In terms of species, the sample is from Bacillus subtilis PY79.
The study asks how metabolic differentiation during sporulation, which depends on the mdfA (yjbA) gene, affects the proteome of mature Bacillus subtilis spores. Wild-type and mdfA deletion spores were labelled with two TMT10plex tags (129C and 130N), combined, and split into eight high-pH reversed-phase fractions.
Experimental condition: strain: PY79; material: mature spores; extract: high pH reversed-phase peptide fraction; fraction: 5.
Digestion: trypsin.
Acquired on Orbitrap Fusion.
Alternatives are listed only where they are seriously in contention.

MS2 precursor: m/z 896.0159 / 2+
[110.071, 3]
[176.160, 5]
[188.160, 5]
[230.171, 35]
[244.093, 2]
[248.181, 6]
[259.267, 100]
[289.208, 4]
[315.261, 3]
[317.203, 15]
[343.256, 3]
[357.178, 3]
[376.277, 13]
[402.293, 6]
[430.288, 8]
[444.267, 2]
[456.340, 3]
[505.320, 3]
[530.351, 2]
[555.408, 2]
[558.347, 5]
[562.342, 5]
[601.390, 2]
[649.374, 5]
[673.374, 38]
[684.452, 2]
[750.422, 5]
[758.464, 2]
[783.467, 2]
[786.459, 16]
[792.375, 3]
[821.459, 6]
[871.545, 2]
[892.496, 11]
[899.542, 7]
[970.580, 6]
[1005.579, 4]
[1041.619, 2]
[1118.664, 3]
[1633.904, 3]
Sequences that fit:
* [TMT6plex]-SIQDLIAATSGEK[TMT6plex], 0.99
Modifications: a TMT 6/10/11-plex tag on the N-terminus and a TMT 6/10/11-plex tag on K13 | Chemical formula: C72[13C]8H137N17[15N]2O26 | Calculated monoisotopic mass: 1790.0191 Da | Precursor mass error: -1.0 ppm | Matched intensity: 59% | Bonds covered: 12 of 12 | From protein: Branched-chain amino acid permease BcaP (bcaP, O07576) | Protein's organism: Bacillus subtilis | Observed mass: 1790.017 Da
Peak labels: 376.28 y(1) | 505.32 y(2) | 562.34 y(3) | 649.37 y(4) | 750.42 y(5) | 821.46 y(6) | 892.50 y(7) | 1005.58 y(8) | 1118.66 y(9) | 317.20 b(1) | 430.29 b(2) | 558.35 b(3) | 673.37 b(4) | 786.46 b(5) | 899.54 b(6) | 970.58 b(7) | 1041.62 b(8) | 289.21 a(1) | 402.29 a(2) | 530.35 a(3) | 758.46 a(5) | 871.55 a(6) | 244.09 int QD | 357.18 int IQD | 230.17 cleaved tag